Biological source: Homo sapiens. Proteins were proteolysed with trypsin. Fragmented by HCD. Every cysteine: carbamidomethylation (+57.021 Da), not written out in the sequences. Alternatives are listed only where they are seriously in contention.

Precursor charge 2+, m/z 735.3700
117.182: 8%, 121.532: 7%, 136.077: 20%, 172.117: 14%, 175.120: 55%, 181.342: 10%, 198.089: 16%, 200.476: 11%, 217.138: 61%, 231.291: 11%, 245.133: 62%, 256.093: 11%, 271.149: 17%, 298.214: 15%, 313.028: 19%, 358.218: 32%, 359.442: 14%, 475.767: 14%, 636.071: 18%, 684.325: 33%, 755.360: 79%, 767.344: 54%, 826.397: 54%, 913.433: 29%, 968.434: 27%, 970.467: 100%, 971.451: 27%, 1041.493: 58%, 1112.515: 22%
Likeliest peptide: MLLAAGSAASGNNHR (0.99)
Modifications: none; Chemical formula: C59H100N22O20S; Monoisotopic mass: 1468.7205 Da; Intensity explained: 56%; Bond coverage: 8 of 14; From protein: Transcription initiation factor TFIID subunit 1 (TAF1, P21675)
Labelled peaks:
175.120 y1
217.138 a2
245.133 b2
298.214 int. LLA
358.218 b3
684.325 y6
755.360 y7
826.397 y8
913.433 y9
1041.493 y11
1112.515 y12